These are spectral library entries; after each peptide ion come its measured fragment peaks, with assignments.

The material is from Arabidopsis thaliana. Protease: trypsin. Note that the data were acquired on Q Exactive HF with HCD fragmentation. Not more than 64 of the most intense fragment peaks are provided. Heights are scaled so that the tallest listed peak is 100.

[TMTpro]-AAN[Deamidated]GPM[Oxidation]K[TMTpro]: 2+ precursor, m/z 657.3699
173.150/5%
230.170/53%
232.141/15%
232.177/13%
276.216/9%
305.214/36% "cleaved tag"
348.257/19% "a1"
376.252/40% "b1"
376.287/5%
388.288/10%
419.293/5% "a2"
447.289/23% "b2"
451.320/32% "y1"
465.299/5%
530.329/6%
531.304/4%
532.306/5%
533.312/6%
534.319/17% "a3"
552.368/8%
559.389/4%
561.314/5%
562.316/100% "b3"
603.380/11%
619.337/16% "b4"
624.872/11%
625.374/100% "p-CH4SO 2+"
631.414/15% "y3-CH4SO"
649.861/5%
682.412/4%
687.429/5%
688.432/87% "y4-CH4SO"
695.408/7% "y3"
752.429/26% "y4"
760.416/6%
761.420/9%
782.455/5%
783.460/8%
799.427/4% "b6-CH4SO"
803.458/17% "y5-CH4SO"
860.443/5%
862.463/6%
867.456/5% "y5"
874.496/12% "y6-CH4SO"
938.495/5% "y6"
945.532/6%
1008.571/9%
1020.578/8%
1075.606/4%
1076.608/5%
1083.615/8%
1089.608/10%
1090.605/15%
1092.614/27%
1093.616/32%
1094.621/37%
1138.635/5%
1140.635/6%
1152.643/9%
1153.640/13%
1154.649/15%
1155.652/24%
1156.654/31%
1157.658/38%
Probability: 0.99

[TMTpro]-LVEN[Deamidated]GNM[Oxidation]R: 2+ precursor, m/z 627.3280
100.087/8%
102.055/3% "imm. E"
110.072/4%
112.087/5% "imm. R-NH3"
136.076/3%
158.093/8% "y1-NH3"
175.119/29% "y1"
216.121/3%
230.171/16%
232.177/4%
241.130/5%
258.156/32% "y2-CH4SO"
301.787/3%
305.214/13% "cleaved tag"
322.155/7% "y2"
355.172/4%
376.250/4%
388.287/3%
390.303/8% "a1"
412.192/3%
418.298/22% "b1"
429.221/70% "y4-CH4SO"
451.319/9%
493.219/15% "y4"
498.242/6%
517.367/13% "b2"
526.238/6%
527.221/4%
544.248/19% "y5-CH4SO"
547.263/5%
559.811/8%
594.829/7%
595.329/100% "p-CH4SO 2+"
619.816/4%
646.410/12% "b3"
664.422/4%
673.291/3% "y6-CH4SO"
761.436/18% "b4"
772.358/7% "y7-CH4SO"
818.464/4% "b5"
885.451/2%
904.506/7% "a6"
932.503/12% "b6"
960.490/6%
1012.500/3%
1014.517/3%
1015.508/5%
1016.527/5%
1017.507/7%
1018.522/3%
1029.516/11%
1030.515/12%
1031.522/14%
1032.524/27%
1033.528/34%
1034.531/41%
1060.528/2%
1063.546/3%
1076.571/4%
1080.534/3%
1090.590/3%
1096.551/4%
1097.556/6%
1098.533/5%
Probability: 0.99

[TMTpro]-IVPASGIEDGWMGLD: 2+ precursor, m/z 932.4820
102.055/4% "imm. E"
104.053/6% "imm. M"
120.081/10%
136.076/10%
143.118/12% "GI-CO internal"
159.092/95% "imm. W"
171.113/12% "GI internal"
175.119/5%
183.149/5%
187.087/4%
189.069/11% "MG internal"
211.145/3%
215.139/6% "IE-CO internal"
216.113/4% "GW-CO internal"
227.066/4%
230.170/10%
238.118/3%
243.134/3% "IE internal"
244.109/6% "GW internal"
247.129/6% "y2"
284.087/4% "EDG-H2O internal"
295.140/4%
302.098/5% "EDG internal"
302.153/6% "MGL internal"
305.214/14% "cleaved tag"
322.188/5%
328.113/3%
343.233/4%
359.137/4% "DGW internal"
377.742/4%
390.303/11% "a1"
404.283/7%
406.253/14%
418.298/51% "b1"
424.160/4%
436.254/4%
439.217/3%
442.171/5%
451.320/20%
471.802/4%
489.372/5% "a2"
505.330/6%
517.367/100% "b2"
548.373/17%
555.279/4% "PASGIE internal"
625.298/4%
649.384/5%
652.295/3%
670.305/4%
678.381/4%
685.456/19% "b4"
727.324/5%
730.442/5%
772.488/9% "b5"
811.499/5% "b6-H2O"
829.510/46% "b6"
885.409/4%
914.597/5% "a7"
942.593/16% "b7"
979.487/5%
980.507/3%
1071.660/8%
1186.693/5%
1243.717/23%
Probability: 0.99

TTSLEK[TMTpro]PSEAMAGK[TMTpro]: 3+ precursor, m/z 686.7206
101.072/14%
110.072/15%
120.081/8%
136.076/66%
157.097/13%
159.077/8%
167.082/9%
169.134/7%
173.129/17%
175.108/15% "a2"
175.119/17%
185.092/28% "b2-H2O"
196.145/13%
197.129/29%
201.124/12%
203.103/12% "b2"
213.087/13%
214.155/26%
225.124/15%
226.118/11%
230.171/60%
232.177/11%
250.151/8%
254.114/12%
272.124/26% "b3-H2O"
296.124/12% "PSE-H2O internal"
300.119/11%
305.214/90% "cleaved tag"
314.135/12% "PSE internal"
339.167/11%
340.151/20%
385.172/16% "PSEA internal"
388.288/100%
405.314/7%
451.320/67% "y1"
461.305/9%
486.304/13%
490.332/16% "y2-H2O"
499.295/21%
508.342/80% "y2"
562.353/30% "y3-NH3"
565.364/10%
577.363/16%
579.379/49% "y3"
590.348/8%
608.322/37%
609.389/29%
654.353/9%
654.906/17%
675.438/8% "LEK[TMTpro] internal"
710.419/22% "y4"
719.482/7%
721.405/28%
756.458/8%
762.470/16% "SLEK[TMTpro] internal"
763.433/7%
781.457/15% "y5"
843.484/17%
964.563/11% "b6"
1055.570/21%
1094.584/19% "y8"
1214.691/7%
1215.692/12%
1216.693/13%
Probability: 0.99